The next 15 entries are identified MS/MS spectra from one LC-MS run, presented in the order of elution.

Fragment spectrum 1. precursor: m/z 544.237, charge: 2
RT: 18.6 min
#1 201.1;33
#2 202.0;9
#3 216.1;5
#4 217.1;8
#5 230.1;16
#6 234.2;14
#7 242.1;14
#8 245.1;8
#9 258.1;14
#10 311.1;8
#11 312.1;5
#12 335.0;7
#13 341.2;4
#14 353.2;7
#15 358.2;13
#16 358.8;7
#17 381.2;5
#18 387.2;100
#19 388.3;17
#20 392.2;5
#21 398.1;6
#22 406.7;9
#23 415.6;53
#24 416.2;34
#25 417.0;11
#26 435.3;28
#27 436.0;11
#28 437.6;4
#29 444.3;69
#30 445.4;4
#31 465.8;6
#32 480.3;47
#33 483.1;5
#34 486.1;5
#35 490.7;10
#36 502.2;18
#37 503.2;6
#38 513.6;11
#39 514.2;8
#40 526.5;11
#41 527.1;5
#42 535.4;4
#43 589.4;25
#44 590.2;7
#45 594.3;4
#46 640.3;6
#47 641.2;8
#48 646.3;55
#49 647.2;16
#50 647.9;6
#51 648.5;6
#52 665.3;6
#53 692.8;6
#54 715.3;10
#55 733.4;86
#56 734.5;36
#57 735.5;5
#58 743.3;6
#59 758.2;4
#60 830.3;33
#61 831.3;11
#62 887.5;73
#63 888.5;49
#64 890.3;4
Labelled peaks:
201.1	b2
230.1	a3
258.1	b3
358.2	y7-H2O++
387.2	y3
388.3	y3 M+1
406.7	y8-H2O++
415.6	y8++
435.3	y9-H2O++
444.3	y9++
502.2	y4
503.2	y4 M+1
535.4	p-H2O++
589.4	y5
590.2	y5 M+1
646.3	y6
647.2	y6 M+1
715.3	y7-H2O
733.4	y7
734.5	y7 M+1
830.3	y8
831.3	y8 M+1
887.5	y9
888.5	y9 M+1
Proposed peptide: AEGPSGSDPDR
Estimated probability: 0.99
Monoisotopic mass: 1086.4578 Da

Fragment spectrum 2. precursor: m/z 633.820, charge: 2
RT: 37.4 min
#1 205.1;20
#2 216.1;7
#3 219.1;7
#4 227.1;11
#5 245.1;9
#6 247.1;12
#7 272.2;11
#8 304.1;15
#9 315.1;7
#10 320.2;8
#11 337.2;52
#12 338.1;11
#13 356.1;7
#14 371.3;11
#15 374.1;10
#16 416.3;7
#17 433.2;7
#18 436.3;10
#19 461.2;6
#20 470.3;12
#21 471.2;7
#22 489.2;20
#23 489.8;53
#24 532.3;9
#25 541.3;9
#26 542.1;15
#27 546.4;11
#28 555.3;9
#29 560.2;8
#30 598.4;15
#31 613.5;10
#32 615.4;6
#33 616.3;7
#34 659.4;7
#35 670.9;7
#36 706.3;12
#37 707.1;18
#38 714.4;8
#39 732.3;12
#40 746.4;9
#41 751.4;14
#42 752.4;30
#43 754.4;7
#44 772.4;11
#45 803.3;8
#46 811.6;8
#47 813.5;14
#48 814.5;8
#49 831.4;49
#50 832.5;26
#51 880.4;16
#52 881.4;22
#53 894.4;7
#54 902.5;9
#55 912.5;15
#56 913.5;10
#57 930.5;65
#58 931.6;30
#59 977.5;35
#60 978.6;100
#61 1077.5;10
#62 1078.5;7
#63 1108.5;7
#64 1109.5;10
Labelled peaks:
315.1	b4-H2O
320.2	y3-NH3
337.2	y3
416.3	b9++
433.2	a5
436.3	y4
461.2	b5
541.3	b6-NH3
714.4	b8-H2O
732.3	b8
813.5	b9-H2O
831.4	b9
832.5	b9 M+1
912.5	b10-H2O
913.5	b10-H2O M+1
930.5	b10
931.6	b10 M+1
1077.5	b11
1078.5	b11 M+1
1108.5	y11
Proposed peptide: SASSKPSSVVFGN
Estimated probability: 0.99
Monoisotopic mass: 1265.6252 Da

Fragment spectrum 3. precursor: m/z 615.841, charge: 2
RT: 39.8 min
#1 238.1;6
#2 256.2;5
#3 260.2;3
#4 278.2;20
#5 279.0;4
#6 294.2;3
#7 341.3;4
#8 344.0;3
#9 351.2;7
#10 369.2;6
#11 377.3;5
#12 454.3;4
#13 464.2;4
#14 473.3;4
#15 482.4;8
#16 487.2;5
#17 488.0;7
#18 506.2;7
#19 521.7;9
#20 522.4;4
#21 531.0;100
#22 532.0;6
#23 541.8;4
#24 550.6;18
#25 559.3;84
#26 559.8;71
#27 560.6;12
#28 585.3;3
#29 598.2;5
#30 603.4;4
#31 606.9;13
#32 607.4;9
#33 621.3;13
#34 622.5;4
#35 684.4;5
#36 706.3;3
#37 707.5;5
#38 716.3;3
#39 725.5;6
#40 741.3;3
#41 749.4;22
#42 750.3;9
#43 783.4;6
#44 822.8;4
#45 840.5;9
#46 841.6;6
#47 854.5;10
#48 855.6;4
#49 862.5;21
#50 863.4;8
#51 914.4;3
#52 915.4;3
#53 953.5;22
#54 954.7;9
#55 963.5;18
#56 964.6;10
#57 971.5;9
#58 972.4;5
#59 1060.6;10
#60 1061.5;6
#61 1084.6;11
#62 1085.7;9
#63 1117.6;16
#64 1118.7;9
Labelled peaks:
260.2	y2-H2O
278.2	y2
341.3	a4
351.2	b4-H2O
369.2	b4
377.3	y3
454.3	a5
464.2	b5-H2O
482.4	y8++ or b5
506.2	y4
521.7	y9-H2O++
531.0	y9++
559.3	y10++
603.4	y5-H2O
606.9	p-H2O++
621.3	y5
707.5	b7-H2O
725.5	b7
749.4	y6
750.3	y6 M+1
854.5	b8
855.6	b8 M+1
862.5	y7
863.4	y7 M+1
953.5	b9
963.5	y8
964.6	y8 M+1
1060.6	y9
1061.5	y9 M+1
1084.6	b10
1085.7	b10 M+1
1117.6	y10
1118.7	y10 M+1
Proposed peptide: IGPTLKDEVMK
Estimated probability: 0.99
Monoisotopic mass: 1229.6690 Da

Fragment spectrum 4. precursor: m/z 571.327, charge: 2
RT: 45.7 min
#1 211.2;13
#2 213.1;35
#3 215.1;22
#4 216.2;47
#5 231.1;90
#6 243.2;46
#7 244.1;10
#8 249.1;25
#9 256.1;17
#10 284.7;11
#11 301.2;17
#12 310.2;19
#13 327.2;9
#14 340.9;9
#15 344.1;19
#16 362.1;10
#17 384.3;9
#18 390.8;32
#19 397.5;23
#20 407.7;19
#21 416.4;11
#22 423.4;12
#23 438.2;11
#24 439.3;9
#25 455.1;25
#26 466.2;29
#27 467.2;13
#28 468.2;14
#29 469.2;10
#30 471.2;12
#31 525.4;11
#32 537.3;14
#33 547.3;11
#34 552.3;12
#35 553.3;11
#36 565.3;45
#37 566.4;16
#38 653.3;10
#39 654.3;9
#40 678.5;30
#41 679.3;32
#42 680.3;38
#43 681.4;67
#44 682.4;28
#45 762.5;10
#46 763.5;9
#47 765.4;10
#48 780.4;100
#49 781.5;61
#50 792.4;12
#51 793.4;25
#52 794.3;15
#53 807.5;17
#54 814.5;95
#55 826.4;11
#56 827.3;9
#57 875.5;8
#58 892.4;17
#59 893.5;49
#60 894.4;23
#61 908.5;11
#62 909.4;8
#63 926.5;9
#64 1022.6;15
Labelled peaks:
216.2	b2
231.1	y2-H2O
249.1	y2
344.1	y3-H2O
362.1	y3
384.3	b4
390.8	b8++
471.2	b5
681.4	b7
682.4	b7 M+1
780.4	b8
781.5	b8 M+1
875.5	b9-H2O
893.5	b9
894.4	b9 M+1
908.5	y9-H2O
909.4	y9-H2O M+1
926.5	y9
1022.6	b10
Proposed peptide: SKPASPIVLET
Estimated probability: 0.99
Monoisotopic mass: 1140.6390 Da

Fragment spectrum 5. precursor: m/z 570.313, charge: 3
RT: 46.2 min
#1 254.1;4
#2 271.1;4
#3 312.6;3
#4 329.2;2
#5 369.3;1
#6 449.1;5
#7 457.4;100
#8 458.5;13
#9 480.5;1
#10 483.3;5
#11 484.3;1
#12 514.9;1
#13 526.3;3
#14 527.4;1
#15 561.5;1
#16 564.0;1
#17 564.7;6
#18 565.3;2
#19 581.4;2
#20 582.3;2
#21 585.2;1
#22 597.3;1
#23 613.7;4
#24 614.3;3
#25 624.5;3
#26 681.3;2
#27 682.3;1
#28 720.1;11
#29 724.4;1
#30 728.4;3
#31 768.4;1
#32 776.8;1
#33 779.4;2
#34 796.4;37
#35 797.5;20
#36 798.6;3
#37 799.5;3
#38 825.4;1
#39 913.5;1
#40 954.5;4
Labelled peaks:
254.1	b2-NH3
271.1	b2
329.2	y3
457.4	y8++
483.3	b4
484.3	b4 M+1
582.3	b5
613.7	y11++
720.1	y13++
728.4	y6-NH3
779.4	b7-NH3
796.4	b7
797.5	b7 M+1
799.5	y7-NH3
Proposed peptide: NRPDVVDPAFLRPGR
Estimated probability: 0.99
Monoisotopic mass: 1707.9169 Da

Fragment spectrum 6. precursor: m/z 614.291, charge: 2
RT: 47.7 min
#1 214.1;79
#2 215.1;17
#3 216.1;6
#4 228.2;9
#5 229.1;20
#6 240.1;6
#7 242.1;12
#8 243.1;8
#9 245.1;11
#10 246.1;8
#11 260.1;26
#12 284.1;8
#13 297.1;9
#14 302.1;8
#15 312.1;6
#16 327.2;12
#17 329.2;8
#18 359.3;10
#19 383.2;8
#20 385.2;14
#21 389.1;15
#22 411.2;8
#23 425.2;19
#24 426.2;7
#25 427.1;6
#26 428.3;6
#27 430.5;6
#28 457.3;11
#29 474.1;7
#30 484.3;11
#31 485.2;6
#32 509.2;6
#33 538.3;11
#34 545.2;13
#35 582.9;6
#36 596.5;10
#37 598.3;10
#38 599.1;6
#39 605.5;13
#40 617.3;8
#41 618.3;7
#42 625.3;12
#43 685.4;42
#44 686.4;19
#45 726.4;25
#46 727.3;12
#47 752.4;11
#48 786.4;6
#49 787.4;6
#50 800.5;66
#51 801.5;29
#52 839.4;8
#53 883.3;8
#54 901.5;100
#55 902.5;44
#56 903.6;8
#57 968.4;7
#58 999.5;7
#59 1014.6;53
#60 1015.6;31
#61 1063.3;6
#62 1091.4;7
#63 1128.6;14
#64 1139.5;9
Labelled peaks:
242.1	b3-H2O
260.1	b3
297.1	y2
389.1	b4
411.2	y7-H2O++
425.2	y3
426.2	y3 M+1
474.1	a5
538.3	y4
605.5	p-H2O++
625.3	y5
726.4	y6
727.3	y6 M+1
786.4	b8-NH3
839.4	y7
968.4	y8
Proposed peptide: SGDELTSLKDY
Estimated probability: 0.90
Monoisotopic mass: 1226.5667 Da

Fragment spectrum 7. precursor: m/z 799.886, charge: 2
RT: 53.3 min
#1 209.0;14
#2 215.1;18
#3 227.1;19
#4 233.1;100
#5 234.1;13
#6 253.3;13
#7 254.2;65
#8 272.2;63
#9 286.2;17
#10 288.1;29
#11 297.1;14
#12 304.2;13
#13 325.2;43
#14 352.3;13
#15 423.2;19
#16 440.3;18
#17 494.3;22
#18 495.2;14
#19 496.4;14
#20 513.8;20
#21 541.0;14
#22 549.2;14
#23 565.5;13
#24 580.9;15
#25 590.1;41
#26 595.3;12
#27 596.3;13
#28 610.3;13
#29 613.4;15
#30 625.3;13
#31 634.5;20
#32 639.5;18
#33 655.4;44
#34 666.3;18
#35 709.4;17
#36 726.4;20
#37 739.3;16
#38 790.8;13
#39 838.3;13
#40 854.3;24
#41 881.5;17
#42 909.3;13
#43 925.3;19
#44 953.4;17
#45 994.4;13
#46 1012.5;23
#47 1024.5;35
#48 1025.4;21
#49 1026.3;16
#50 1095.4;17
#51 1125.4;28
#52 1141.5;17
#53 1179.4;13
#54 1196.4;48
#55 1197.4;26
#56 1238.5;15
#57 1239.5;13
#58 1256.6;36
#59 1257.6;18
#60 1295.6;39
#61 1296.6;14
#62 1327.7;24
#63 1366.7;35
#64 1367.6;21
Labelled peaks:
215.1	y2-H2O
233.1	y2
254.2	b3-H2O
272.2	b3
286.2	y3-H2O
304.2	y3
325.2	b4-H2O
440.3	b5-H2O
655.4	y6
709.4	y7-NH3
726.4	y7
790.8	p-H2O++
1012.5	y10
1141.5	y11
1196.4	b12
1197.4	b12 M+1
1238.5	y12-H2O
1256.6	y12
1257.6	y12 M+1
1295.6	b13
1296.6	b13 M+1
1327.7	y13
1366.7	b14
1367.6	b14 M+1
Proposed peptide: GLTADENTAAHDVATL
Estimated probability: 0.99
Monoisotopic mass: 1597.7584 Da

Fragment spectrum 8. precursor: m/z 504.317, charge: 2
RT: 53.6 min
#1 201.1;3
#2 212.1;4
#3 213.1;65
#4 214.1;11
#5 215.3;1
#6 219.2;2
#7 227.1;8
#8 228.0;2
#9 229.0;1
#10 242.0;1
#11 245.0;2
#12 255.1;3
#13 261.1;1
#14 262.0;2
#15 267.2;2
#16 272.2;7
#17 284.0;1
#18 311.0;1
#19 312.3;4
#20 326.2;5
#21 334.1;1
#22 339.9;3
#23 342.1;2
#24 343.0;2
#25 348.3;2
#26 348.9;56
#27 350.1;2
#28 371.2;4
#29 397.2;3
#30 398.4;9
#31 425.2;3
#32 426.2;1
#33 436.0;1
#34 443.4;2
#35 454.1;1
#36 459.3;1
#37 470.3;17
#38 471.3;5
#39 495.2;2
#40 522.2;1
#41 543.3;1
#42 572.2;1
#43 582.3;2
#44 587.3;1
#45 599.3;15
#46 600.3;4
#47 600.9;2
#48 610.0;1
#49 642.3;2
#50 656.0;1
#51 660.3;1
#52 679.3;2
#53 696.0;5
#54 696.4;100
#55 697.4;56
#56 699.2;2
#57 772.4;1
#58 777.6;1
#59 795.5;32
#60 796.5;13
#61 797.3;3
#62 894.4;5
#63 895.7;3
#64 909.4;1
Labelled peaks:
213.1	b2
255.1	y2-NH3
272.2	y2
312.3	b3
348.9	y6++
371.2	y3
398.4	y7++
470.3	y4
471.3	y4 M+1
495.2	p-H2O++
599.3	y5
600.3	y5 M+1
679.3	y6-NH3
696.4	y6
697.4	y6 M+1
795.5	y7
796.5	y7 M+1
894.4	y8
Proposed peptide: IVVPEVVPR
Estimated probability: 0.99
Monoisotopic mass: 1006.6175 Da

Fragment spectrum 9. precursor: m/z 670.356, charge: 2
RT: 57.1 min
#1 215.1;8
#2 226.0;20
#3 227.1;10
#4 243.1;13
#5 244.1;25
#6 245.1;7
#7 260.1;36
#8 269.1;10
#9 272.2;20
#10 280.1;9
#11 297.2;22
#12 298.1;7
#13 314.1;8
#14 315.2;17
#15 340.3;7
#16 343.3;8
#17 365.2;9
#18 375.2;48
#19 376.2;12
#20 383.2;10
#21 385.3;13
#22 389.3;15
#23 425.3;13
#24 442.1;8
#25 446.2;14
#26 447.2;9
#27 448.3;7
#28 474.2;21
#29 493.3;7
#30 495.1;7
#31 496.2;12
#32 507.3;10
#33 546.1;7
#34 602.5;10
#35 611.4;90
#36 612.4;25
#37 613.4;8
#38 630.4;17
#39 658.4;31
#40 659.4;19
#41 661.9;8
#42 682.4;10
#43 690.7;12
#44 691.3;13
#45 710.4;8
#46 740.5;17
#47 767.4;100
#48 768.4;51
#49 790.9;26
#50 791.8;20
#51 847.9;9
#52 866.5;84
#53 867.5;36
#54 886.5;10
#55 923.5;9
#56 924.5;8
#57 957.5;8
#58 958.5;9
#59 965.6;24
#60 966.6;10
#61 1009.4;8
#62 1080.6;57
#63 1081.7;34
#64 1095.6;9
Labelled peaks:
243.1	b2-NH3
260.1	b2
272.2	y2
375.2	b3
376.2	b3 M+1
385.3	y3
446.2	a4
474.2	b4
496.2	y4-H2O
611.4	y5
612.4	y5 M+1
630.4	b6
710.4	y6
767.4	y7
768.4	y7 M+1
866.5	y8
867.5	y8 M+1
965.6	y9
966.6	y9 M+1
1080.6	y10
1081.7	y10 M+1
Proposed peptide: MQDVVGVPEIPR
Estimated probability: 0.99
Monoisotopic mass: 1338.6966 Da

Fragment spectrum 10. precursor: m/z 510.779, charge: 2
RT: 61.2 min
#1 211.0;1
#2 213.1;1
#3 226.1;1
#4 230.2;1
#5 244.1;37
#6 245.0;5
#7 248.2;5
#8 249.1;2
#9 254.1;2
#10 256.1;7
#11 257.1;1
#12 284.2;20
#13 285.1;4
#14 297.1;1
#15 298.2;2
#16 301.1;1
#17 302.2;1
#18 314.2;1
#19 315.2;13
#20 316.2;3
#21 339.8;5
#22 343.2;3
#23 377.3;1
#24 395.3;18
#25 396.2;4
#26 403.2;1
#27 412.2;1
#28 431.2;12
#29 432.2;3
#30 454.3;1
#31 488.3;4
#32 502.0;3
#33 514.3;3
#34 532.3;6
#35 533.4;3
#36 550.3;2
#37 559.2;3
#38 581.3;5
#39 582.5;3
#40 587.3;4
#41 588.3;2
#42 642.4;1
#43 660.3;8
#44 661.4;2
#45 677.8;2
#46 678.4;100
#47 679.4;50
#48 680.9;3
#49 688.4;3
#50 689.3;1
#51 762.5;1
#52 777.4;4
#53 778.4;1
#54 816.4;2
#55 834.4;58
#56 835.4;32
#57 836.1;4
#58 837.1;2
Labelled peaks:
244.1	b3
248.2	y2
315.2	a4
339.8	y5++
343.2	b4
395.3	y3
396.2	y3 M+1
581.3	y4
582.5	y4 M+1
660.3	y5-H2O
678.4	y5
679.4	y5 M+1
777.4	y6
778.4	y6 M+1
816.4	y7-H2O
834.4	y7
835.4	y7 M+1
Proposed peptide: SVGVPWFTK
Estimated probability: 0.99
Monoisotopic mass: 1019.5440 Da

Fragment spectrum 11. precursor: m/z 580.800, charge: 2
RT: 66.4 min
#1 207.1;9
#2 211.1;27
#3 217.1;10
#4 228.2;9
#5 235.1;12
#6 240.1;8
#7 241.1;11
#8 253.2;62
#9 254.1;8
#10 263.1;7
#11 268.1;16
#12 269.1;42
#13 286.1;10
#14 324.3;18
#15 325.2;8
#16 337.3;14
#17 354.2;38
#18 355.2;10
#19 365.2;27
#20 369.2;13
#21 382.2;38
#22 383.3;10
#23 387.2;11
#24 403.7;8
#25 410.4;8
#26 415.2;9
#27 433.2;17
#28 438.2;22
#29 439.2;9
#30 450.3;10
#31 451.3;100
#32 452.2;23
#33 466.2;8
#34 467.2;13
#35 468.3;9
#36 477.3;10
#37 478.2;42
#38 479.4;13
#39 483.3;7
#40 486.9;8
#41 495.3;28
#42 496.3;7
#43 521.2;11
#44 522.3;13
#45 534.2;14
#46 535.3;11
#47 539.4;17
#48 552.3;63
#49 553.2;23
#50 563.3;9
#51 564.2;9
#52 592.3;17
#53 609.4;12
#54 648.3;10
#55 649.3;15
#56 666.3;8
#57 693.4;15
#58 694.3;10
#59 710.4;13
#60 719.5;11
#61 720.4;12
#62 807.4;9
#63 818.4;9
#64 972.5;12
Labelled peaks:
235.1	y2-H2O
241.1	a3
253.2	y2
269.1	b3
354.2	y3
355.2	y3 M+1
365.2	b4-NH3
382.2	b4
383.3	b4 M+1
433.2	y4-H2O
451.3	y4
452.2	y4 M+1
477.3	b5-H2O
478.2	b5-NH3
479.4	b5-NH3 M+1
495.3	b5
496.3	b5 M+1
534.2	y5-H2O
552.3	y5
553.2	y5 M+1
592.3	b6-NH3
609.4	b6
648.3	y6-H2O
649.3	y6-NH3
666.3	y6
693.4	b7-NH3
710.4	b7
807.4	b8
972.5	y9-NH3
Proposed peptide: GNPLLNTPTSF
Estimated probability: 0.99
Monoisotopic mass: 1159.5873 Da

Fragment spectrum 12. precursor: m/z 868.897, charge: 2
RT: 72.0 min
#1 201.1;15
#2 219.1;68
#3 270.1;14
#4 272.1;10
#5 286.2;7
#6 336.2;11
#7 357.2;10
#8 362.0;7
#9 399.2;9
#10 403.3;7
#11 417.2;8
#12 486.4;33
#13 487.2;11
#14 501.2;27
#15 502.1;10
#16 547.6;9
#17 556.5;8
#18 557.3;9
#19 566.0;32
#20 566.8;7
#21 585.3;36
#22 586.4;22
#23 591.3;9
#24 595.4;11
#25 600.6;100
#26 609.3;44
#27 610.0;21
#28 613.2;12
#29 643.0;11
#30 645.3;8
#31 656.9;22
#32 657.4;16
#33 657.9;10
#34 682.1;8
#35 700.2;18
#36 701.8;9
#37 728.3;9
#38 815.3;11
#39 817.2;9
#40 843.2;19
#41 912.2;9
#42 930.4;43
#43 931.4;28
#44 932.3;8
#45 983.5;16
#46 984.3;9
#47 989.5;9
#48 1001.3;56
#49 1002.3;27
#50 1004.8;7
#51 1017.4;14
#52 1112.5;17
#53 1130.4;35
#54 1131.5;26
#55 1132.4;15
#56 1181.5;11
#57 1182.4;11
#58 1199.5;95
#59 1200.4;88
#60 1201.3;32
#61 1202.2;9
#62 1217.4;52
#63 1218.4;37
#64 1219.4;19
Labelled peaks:
286.2	b3
336.2	y3
357.2	b4
486.4	b5
557.3	a6
585.3	b6
700.2	b7
815.3	b8
912.2	b9-H2O
930.4	b9
931.4	b9 M+1
1001.3	b10
1002.3	b10 M+1
1130.4	b11
1131.5	b11 M+1
1199.5	b12-H2O
1200.4	b12-H2O M+1
1217.4	b12
1218.4	b12 M+1
Proposed peptide: SPTAEVDDDAESLAFAV
Estimated probability: 0.99
Monoisotopic mass: 1735.7788 Da

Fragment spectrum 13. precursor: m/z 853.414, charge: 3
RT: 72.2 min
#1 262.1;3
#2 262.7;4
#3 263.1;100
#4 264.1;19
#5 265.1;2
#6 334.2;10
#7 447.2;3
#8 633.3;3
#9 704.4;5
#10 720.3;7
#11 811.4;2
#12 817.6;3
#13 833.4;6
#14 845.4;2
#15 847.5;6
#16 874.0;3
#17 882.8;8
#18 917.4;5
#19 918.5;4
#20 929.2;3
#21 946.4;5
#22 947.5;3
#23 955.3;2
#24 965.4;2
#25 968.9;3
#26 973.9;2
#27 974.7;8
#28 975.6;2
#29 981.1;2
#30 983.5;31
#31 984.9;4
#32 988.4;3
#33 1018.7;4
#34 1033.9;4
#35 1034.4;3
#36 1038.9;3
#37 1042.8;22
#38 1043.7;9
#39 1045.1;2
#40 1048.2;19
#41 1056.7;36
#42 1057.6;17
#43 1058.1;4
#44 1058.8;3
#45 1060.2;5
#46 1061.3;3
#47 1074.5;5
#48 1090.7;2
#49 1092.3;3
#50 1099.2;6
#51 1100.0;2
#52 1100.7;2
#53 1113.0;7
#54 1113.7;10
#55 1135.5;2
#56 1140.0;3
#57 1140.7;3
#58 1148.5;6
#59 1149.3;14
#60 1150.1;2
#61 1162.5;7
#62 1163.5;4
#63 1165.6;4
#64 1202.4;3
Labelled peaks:
263.1	y2
334.2	y3
447.2	y4
633.3	y6-H2O
704.4	b12++
811.4	b14++
845.4	b7
882.8	b16++
1056.7	b20++
1113.0	b21++
1148.5	b22++
Proposed peptide: KNEETGWNTPIHVDAASGGFIAPF
Estimated probability: 0.90
Monoisotopic mass: 2557.2238 Da

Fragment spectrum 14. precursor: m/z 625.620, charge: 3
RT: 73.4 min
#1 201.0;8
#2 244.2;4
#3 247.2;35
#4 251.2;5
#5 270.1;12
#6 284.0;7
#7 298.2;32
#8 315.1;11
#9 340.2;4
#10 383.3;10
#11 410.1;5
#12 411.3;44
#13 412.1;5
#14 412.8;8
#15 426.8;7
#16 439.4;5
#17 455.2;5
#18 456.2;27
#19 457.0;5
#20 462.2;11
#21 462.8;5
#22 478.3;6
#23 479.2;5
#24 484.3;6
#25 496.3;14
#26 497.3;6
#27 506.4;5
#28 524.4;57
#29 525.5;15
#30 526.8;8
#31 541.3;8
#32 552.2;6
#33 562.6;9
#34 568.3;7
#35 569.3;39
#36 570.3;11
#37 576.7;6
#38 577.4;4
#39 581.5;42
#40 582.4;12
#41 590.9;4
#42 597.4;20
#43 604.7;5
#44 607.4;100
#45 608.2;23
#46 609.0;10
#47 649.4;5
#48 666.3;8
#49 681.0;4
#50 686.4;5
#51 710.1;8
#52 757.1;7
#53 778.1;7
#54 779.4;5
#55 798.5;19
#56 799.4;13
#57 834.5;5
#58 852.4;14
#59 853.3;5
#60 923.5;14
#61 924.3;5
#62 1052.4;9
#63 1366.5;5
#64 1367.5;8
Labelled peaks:
247.2	y2
456.2	b4
462.2	b8++
526.8	b9++
541.3	a5
552.2	b5-NH3
562.6	b10++
569.3	b5
570.3	b5 M+1
590.9	b11++
649.4	b6-NH3
666.3	b6
852.4	b7
853.3	b7 M+1
923.5	b8
924.3	b8 M+1
1052.4	b9
1366.5	b13
Proposed peptide: NPEDIPWAEAGADYVVE
Estimated probability: 0.99
Monoisotopic mass: 1873.8370 Da

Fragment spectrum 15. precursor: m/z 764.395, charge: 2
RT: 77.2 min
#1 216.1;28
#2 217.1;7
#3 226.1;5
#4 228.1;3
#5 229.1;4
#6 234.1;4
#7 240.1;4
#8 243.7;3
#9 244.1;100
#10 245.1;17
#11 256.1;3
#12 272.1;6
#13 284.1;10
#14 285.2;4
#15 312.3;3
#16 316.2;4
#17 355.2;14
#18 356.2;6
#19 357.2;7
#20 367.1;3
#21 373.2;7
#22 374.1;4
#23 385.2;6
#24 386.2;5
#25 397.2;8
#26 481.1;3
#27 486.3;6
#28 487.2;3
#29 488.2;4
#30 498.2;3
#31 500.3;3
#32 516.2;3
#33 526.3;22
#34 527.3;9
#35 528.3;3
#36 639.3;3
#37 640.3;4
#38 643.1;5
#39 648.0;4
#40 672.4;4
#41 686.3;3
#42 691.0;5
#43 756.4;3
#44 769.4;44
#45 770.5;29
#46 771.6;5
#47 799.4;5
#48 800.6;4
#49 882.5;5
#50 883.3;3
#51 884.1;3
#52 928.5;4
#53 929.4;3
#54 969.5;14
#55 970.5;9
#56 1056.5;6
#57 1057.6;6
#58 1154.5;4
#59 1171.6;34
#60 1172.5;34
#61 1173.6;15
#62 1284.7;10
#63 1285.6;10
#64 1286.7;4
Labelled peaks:
216.1	a2
244.1	y2
355.2	y3-H2O
357.2	b3
373.2	y3
385.2	y6++
486.3	y4
672.4	y5
769.4	y6
882.5	y7
883.3	y7 M+1
969.5	y8
970.5	y8 M+1
1056.5	y9
1154.5	y10-NH3
1171.6	y10
1284.7	y11
Proposed peptide: GWLN(+0.98)SSLPWIEPK
Estimated probability: 0.95
Monoisotopic mass: 1526.7769 Da

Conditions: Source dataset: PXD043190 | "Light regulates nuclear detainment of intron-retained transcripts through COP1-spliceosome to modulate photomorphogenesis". Sample origin: Arabidopsis thaliana. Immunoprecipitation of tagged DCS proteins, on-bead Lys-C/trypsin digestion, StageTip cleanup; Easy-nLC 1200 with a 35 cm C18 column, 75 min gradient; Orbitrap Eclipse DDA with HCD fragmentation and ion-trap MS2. Recorded for this sample: genotype: DCS6 overexpression (YFP tag); treatment: immunoprecipitation bait DCS6 (YFP tag). The digestion used trypsin. MS/MS fragmentation: HCD. Fragments were measured at unit resolution, so match them within 0.5 m/z.